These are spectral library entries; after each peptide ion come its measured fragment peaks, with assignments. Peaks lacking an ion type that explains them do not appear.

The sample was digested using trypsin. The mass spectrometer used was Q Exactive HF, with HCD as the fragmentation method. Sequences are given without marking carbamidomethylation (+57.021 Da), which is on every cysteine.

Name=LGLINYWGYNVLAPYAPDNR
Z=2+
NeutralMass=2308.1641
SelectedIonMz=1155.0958
Peak m/z|RelativeIntensity|assignment
284.197|9|b3
289.162|34|y2
501.243|40|y4
572.285|14|y5
674.387|11|b6
832.393|100|y7
903.435|46|y8
1016.516|42|y9
1229.639|12|y11
1449.721|50|y13
1635.784|31|y14
1912.925|13|y16
ID confidence: near certain